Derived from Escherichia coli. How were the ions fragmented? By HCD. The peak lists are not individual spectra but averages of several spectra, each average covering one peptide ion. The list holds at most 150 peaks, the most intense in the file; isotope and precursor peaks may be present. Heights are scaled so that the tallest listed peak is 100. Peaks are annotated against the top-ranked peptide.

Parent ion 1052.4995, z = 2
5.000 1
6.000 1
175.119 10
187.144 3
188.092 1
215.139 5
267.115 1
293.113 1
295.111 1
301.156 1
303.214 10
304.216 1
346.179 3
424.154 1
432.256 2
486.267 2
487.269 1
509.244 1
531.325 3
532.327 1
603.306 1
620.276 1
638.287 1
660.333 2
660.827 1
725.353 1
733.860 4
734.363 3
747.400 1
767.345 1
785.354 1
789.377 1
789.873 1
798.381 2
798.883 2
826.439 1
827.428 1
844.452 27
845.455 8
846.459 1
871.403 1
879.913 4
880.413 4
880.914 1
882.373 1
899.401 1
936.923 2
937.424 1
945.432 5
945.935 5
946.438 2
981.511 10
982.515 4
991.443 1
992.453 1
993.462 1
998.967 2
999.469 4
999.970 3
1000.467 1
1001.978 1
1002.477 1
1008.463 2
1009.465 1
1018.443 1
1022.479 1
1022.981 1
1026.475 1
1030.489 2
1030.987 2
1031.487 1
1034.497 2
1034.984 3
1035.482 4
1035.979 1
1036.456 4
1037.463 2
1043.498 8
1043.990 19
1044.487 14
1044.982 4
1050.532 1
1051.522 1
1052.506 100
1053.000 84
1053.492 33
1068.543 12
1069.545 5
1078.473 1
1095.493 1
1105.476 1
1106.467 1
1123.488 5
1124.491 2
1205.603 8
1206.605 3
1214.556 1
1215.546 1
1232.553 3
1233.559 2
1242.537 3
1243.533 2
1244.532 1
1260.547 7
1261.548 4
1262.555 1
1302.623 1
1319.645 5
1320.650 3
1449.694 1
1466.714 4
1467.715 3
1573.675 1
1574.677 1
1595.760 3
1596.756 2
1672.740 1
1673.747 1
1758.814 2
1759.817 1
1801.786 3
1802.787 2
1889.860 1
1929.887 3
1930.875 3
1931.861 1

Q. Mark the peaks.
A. [(175.119, "y1"), (303.214, "y2"), (432.256, "y3"), (531.325, "y4"), (747.400, "y6"), (844.452, "y7"), (981.511, "y8"), (1068.543, "y9"), (1205.603, "y10"), (603.306, "y10++"), (1319.645, "y11"), (660.333, "y11++"), (1466.714, "y12"), (733.860, "y12++"), (1595.760, "y13"), (798.381, "y13++"), (1758.814, "y14"), (879.913, "y14++"), (1889.860, "y15"), (945.432, "y15++"), (1001.978, "y16++"), (215.139, "b2"), (346.179, "b3"), (509.244, "b4"), (638.287, "b5"), (785.354, "b6"), (899.401, "b7"), (1036.456, "b8"), (1123.488, "b9"), (1260.547, "b10"), (1573.675, "b13"), (1672.740, "b14"), (1801.786, "b15"), (1929.887, "b16"), (826.439, "y7-H2O"), (827.428, "y7-NH3"), (1050.532, "y9-H2O"), (1302.623, "y11-NH3"), (1449.694, "y12-NH3"), (725.353, "y12-NH3++"), (789.377, "y13-H2O++"), (871.403, "y14-NH3++"), (936.923, "y15-NH3++"), (620.276, "b5-H2O"), (767.345, "b6-H2O"), (882.373, "b7-NH3"), (1018.443, "b8-H2O"), (1105.476, "b9-H2O"), (1242.537, "b10-H2O"), (187.144, "a2"), (1008.463, "a8"), (1095.493, "a9"), (1232.553, "a10"), (1043.498, "precursor-H2O++"), (1043.990, "precursor-NH3++"), (1052.506, "precursor++"), (267.115, "internal-MY-CO"), (293.113, "internal-YE"), (295.111, "internal-MY"), (424.154, "internal-MYE"), (304.216, "y2 13C"), (532.327, "y4 13C"), (660.827, "y11++ 13C"), (734.363, "y12++ 13C"), (789.873, "y13-H2O++ 13C"), (798.883, "y13++ 13C"), (845.455, "y7 13C"), (846.459, "y7 13C2"), (880.413, "y14++ 13C"), (880.914, "y14++ 13C2"), (937.424, "y15-NH3++ 13C"), (945.935, "y15++ 13C"), (946.438, "y15++ 13C2"), (982.515, "y8 13C"), (1002.477, "y16++ 13C"), (1009.465, "a8 13C"), (1037.463, "b8 13C"), (1044.487, "precursor-NH3++ 13C"), (1044.982, "precursor-NH3++ 13C2"), (1051.522, "y9-H2O 13C"), (1053.000, "precursor++ 13C"), (1053.492, "precursor++ 13C2"), (1069.545, "y9 13C"), (1106.467, "b9-H2O 13C"), (1124.491, "b9 13C"), (1206.605, "y10 13C"), (1233.559, "a10 13C"), (1243.533, "b10-H2O 13C"), (1244.532, "b10-H2O 13C2"), (1261.548, "b10 13C"), (1262.555, "b10 13C2"), (1320.650, "y11 13C"), (1467.715, "y12 13C"), (1574.677, "b13 13C"), (1596.756, "y13 13C"), (1673.747, "b14 13C"), (1759.817, "y14 13C"), (1802.787, "b15 13C"), (1930.875, "b16 13C"), (1931.861, "b16 13C2")]

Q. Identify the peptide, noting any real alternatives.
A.
1) TLMYEFNHSHPSEVEKR (very high)

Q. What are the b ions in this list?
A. b2, b3, b4, b5, b6, b7, b8, b9, b10, b13, b14, b15 and b16.